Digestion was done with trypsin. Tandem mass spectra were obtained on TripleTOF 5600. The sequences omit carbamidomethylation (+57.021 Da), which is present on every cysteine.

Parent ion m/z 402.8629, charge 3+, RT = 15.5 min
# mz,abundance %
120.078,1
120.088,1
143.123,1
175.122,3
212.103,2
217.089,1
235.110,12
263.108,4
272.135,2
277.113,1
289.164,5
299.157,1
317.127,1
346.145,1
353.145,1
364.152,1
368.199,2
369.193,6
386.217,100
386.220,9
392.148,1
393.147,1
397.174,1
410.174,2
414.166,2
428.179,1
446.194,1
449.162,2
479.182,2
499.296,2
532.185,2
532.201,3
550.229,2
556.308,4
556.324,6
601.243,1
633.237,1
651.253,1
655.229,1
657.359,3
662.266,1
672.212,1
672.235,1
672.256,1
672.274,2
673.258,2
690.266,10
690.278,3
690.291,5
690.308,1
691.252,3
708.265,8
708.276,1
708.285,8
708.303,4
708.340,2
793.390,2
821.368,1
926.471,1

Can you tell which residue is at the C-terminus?
That is arginine (R).

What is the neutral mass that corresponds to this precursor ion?
Computed: 1205.567 Da. Method: (m/z − 1.00728) × 3.

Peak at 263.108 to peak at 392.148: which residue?
Gap: 129.040 | Match: glutamate (E) | Residue mass: 129.043

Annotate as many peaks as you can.
- y1, 175.122
- y2, 289.164
- y3, 386.217
- y4, 499.296
- y5, 556.324
- y6, 657.359
- b2, 263.108
- b3, 392.148
- b4, 479.182
- b5, 550.229
- b6, 651.253
- b7, 708.285
- b8, 821.368
- y2-NH3, 272.135
- y3-NH3, 369.193
- y9-H2O, 926.471
- b5-H2O, 532.201
- b6-H2O, 633.237
- b7-H2O, 690.278
- a2, 235.110
- a3, 364.152
- int PN, 212.103
- imm(F), 120.078

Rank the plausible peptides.
DFESATGIPNR
How sure: almost certain

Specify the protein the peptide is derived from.
Hemocyanin subunit L1 (A0A059TGC6), residues 579 to 589; the same sequence is also encoded elsewhere (other genes: 6).

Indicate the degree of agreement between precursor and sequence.
Against the calculated m/z of 402.8632, the error is -0.7 ppm.